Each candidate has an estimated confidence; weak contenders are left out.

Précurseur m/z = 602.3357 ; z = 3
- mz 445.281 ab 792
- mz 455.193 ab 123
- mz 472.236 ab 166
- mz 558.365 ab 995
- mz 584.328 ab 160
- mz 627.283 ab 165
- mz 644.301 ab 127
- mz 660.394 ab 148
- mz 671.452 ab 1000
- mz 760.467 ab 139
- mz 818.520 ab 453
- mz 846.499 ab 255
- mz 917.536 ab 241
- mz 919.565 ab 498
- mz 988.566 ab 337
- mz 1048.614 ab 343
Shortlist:
  GSNNVTALETFLLGAVAK 0.90
PTMs: none
Chemical formula: C80H133N21O26
Monoisotopic mass: 1803.9731 Da
Share of listed intensity explained: 76%
Backbone bonds with an ion: 7 of 17
Measured neutral mass: 1803.985 Da
Order taken from the database: G1-A7, G14-K18
Ions assigned:
m/z 445.281: y5
m/z 558.365: y6
m/z 671.452: y7
m/z 818.520: y8
m/z 919.565: y9
m/z 1048.614: y10
m/z 644.301: b7
m/z 455.193: b5-17
m/z 627.283: b7-17

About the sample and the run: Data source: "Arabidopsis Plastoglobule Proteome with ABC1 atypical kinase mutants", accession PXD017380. Species of origin: Arabidopsis thaliana. Protease used: trypsin. MS instrument: Q Exactive.